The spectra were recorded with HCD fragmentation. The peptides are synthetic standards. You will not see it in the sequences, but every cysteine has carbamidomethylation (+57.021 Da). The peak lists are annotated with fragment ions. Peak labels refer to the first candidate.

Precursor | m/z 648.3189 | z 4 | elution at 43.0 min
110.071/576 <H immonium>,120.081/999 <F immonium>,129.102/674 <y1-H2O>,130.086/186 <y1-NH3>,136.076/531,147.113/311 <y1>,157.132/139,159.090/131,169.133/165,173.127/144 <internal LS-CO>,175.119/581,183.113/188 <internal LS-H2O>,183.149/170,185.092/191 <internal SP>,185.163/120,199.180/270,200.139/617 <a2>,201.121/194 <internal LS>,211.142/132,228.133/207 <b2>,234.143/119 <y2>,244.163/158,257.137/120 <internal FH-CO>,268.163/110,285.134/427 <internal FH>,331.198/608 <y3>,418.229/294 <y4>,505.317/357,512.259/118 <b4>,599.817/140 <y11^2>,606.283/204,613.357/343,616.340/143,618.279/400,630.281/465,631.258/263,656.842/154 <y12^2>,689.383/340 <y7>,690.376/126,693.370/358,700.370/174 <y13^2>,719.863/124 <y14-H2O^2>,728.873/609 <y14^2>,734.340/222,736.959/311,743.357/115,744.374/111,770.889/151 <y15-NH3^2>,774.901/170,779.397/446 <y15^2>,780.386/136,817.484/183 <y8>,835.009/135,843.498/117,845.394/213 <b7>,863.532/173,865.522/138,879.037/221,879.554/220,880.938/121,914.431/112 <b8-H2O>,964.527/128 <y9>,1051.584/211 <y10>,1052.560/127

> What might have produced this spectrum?
NLFHFGESTTGSNFSFKSALSPSK, 99%

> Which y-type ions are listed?
y1, y2, y3, y4, y7, y8, y9, y10, y11, y12, y13, y14 and y15.

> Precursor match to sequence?
Computed m/z 648.3198, giving -1.3 ppm error.

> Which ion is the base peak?
m/z 120.081 is F immonium: the immonium ion of phenylalanine.